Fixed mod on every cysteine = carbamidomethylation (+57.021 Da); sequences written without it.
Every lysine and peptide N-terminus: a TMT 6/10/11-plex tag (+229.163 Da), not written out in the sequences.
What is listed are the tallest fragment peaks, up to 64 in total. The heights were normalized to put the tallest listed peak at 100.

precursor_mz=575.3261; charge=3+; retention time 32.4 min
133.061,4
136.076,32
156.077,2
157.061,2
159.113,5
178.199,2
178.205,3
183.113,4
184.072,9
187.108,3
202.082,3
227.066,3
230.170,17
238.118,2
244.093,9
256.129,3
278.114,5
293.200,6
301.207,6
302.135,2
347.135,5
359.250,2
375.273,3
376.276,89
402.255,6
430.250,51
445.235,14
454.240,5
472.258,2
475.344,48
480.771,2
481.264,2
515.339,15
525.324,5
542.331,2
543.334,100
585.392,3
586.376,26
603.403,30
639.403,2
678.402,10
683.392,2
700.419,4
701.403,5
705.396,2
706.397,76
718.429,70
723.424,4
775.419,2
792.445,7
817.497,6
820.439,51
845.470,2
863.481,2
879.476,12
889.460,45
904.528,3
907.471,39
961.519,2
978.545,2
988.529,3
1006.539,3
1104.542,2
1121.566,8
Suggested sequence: AEIYNSVDQVK (prob. 0.99)
PTMs: only the fixed ones
Chemical formula: C71[13C]8H128N16[15N]2O24
Theoretical neutral mass: 1722.9558 Da
Error: +0.4 ppm
Intensity explained: 91%
Protein's organism: Mus musculus
Observed mass: 1722.956 Da
Order not fixed by the main ion series: none
What each peak is:
136.08  Imm-Y
159.11  internal-SV-CO
184.07  internal-NS-H2O
187.11  internal-SV
202.08  internal-NS
230.17  whole tag
244.09  internal-DQ
278.11  internal-YN
301.21  b1
302.14  internal-SVD
359.25  y1-NH3
376.28  y1
402.26  a2
430.25  b2
475.34  y2
515.34  a3
525.32  b3-H2O
543.33  b3
585.39  y3-H2O
586.38  y3-NH3
603.40  y3
678.40  a4
700.42  y4-H2O
701.40  y4-NH3
706.40  b4
718.43  y4
792.45  a5
817.50  y5
820.44  b5
879.48  a6
889.46  b6-H2O
904.53  y6
907.47  b6
978.55  a7
988.53  b7-H2O
1006.54  b7
1104.54  b8-NH3
1121.57  b8

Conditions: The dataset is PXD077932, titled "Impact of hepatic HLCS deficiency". Organism of origin: Mus musculus. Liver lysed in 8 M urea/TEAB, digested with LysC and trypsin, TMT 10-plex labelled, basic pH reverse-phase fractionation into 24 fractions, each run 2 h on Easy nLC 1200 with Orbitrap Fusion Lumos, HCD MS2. Experimental condition: run type: fraction series; material: liver; genotype: Hlcs floxed; time: 24 h fasted; tmt mix: eGFP-injected control and iCre-injected Hlcs liver knockout; fraction: 1. Protease used: trypsin. Instrument used: Orbitrap Fusion Lumos. Fragmentation used: HCD.